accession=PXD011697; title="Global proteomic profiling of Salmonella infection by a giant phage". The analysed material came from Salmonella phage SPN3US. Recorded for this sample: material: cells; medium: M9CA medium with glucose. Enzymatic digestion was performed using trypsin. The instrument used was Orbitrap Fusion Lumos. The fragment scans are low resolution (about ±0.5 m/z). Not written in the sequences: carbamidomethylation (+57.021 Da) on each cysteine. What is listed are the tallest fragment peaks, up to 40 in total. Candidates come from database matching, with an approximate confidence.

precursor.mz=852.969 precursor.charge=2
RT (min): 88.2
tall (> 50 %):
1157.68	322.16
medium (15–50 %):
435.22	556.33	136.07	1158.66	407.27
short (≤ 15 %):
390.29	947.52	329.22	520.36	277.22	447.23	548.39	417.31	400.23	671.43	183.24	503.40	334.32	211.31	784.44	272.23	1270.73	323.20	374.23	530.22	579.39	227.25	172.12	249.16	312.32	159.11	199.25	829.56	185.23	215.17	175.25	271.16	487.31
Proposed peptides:
  TGYLIPIYLDGVAPGR | 0.99
Mods: none | Formula: C80H125N19O22 | Precursor neutral mass: 1703.923 Da | Residues the ladder does not order: T1-G2, P6-I7, G11-V12, P14-G15
Peak labels:
ion	m/z
y11+	1157.68
b3+	322.16
b4+	435.22
y6+	556.33
immonium Y	136.07
y11+ M+1	1158.66
a4+	407.27
y9+	947.52
y3+	329.22
a5+	520.36
b5+	548.39
b4-H2O+	417.31
y4+	400.23
y7+	671.43
y8+	784.44
y12+	1270.73
b5-H2O+	530.22
y11++	579.39
y3-NH3+	312.32
b2+	159.11
y2-NH3+	215.17
y1+	175.25